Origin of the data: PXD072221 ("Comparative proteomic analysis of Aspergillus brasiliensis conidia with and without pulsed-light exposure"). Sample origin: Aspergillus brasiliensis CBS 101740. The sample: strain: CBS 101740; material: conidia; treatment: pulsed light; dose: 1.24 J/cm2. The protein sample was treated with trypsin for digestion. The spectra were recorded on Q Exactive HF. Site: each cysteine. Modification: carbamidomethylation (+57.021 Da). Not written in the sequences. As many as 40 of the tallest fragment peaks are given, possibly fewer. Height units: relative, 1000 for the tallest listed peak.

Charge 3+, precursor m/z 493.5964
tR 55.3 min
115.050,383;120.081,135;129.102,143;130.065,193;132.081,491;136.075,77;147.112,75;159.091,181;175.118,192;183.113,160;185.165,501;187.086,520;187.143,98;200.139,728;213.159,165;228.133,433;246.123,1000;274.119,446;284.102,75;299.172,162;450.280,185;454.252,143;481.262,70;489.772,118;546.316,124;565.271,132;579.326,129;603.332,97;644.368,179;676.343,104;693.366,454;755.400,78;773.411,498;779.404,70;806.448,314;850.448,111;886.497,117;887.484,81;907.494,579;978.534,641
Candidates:
1. SWNLATLNEFRK (99%)
Formula: C67H103N19O19
Error: -0.3 ppm
Matched intensity: 60%
Bond coverage: 9 of 11
From protein: linoleate 8R-lipoxygenase (ASPBRDRAFT_127895, A0A1L9UH05)
Protein positions: 483-494
Organism: Aspergillus brasiliensis
Labelled peaks: 120.081 [imm F], 129.102 [y1-H2O], 147.112 [y1], 159.091 [imm W], 200.139 [internal NL-CO], 228.133 [internal NL], 246.123 [a2], 274.119 [b2], 299.172 [internal NLA], 450.280 [y3], 454.252 [y7++], 481.262 [y8-NH3++], 489.772 [y8++], 546.316 [y9++], 579.326 [y4], 603.332 [y10++], 676.343 [y5-NH3], 693.366 [y5], 806.448 [y6], 907.494 [y7], 978.534 [y8]